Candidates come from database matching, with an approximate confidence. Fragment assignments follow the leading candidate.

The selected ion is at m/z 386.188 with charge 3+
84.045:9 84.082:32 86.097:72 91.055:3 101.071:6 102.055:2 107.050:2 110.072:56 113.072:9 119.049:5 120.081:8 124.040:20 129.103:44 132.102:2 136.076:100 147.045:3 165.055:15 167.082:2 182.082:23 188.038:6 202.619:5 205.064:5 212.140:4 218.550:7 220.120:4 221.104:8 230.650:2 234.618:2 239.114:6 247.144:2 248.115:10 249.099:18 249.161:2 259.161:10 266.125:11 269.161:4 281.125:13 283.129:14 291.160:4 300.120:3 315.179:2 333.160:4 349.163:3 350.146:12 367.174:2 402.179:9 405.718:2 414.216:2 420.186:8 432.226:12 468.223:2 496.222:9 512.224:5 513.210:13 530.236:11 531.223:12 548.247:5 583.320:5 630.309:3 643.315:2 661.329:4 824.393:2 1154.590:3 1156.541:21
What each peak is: 182.082: y1 +Y, 283.129: y2 +T, 420.186: y3 +H, 548.247: y4 +Q, 661.329: y5 +I, 824.393: y6 +Y, 205.064: b2 +GM(ox), 333.160: b3 +K, 167.082: b3++, 496.222: b4 +Y, 402.179: y3-H2O, 530.236: y4-H2O, 531.223: y4-NH3, 643.315: y5-H2O, 269.161: b3-CH4SO, 432.226: b4-CH4SO, 1156.541: prec, 221.104: HT-H2O internal, 239.114: HT internal, 266.125: QH internal, 349.163: QHT-H2O internal, 367.174: QHT internal, 84.045: immonium Q-NH3, 84.082: immonium K-NH3, 86.097: immonium L/I, 101.071: immonium Q, 110.072: immonium H, 136.076: immonium Y
Match: GM(ox)KYIQHTY (0.99)
PTMs: oxidation on M2; Theoretical neutral mass: 1155.5383 Da; Share of listed intensity explained: 64%; Organism: Homo sapiens; Residues whose order the peaks leave open: G1-M2

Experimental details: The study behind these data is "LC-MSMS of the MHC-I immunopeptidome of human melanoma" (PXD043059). The sample analysed here came from Homo sapiens. Experimental condition: extract: MHC class I immunoprecipitated peptides. The peptides were analyzed without enzymatic digestion. The peptides were measured on orbitrap.